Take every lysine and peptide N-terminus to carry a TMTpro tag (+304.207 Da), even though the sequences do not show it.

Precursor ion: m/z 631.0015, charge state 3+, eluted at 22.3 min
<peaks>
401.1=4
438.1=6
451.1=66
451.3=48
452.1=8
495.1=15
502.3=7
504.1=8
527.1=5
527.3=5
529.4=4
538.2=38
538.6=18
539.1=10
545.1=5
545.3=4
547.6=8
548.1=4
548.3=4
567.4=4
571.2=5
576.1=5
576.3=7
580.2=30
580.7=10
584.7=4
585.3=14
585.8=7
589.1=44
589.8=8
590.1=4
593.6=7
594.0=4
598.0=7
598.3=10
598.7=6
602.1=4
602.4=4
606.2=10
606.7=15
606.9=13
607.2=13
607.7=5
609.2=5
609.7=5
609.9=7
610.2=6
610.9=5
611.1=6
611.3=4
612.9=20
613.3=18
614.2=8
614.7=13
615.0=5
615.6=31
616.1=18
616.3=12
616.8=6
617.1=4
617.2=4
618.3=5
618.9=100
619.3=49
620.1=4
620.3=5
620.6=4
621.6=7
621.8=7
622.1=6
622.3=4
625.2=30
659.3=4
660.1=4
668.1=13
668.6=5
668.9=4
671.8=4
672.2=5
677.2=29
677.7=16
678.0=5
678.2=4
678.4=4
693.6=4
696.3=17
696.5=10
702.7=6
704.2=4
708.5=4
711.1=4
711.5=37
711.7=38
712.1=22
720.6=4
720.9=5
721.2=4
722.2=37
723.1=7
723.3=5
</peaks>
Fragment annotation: 451.1 [y1 +K], 538.2 [y2 +S], 625.2 [y3 +S], 696.3 [y4 +A], 585.3 [y9 2+], 722.2 [b5], 547.6 [b9 2+], 598.3 [b10 2+ +T], 677.2 [b12 2+ +AS], 607.2 [y3-H2O], 589.1 [b10-H2O 2+], 711.7 [b13-H2O 2+], 723.1 [b5 13C]
Shortlist:
- SDGSAPSTSTASSK, strong
PTMs: only the fixed ones
Intensity explained: 29%
Backbone bonds with an ion: 6 of 13
Source protein: RNA-binding protein 15 (RBM15, Q96T37)
Protein positions: 749-762
Measured neutral mass: 1889.983 Da
Residues the ladder does not order: S1-A5, P6-S9

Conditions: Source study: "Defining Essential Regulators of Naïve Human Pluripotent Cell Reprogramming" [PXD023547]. The sample analysed here came from Homo sapiens. Proteins were subjected to digestion with trypsin. Mass spectrometer: Orbitrap Fusion Lumos. Fragmentation method: CID. Fragments were measured at unit resolution, so match them within 0.5 m/z.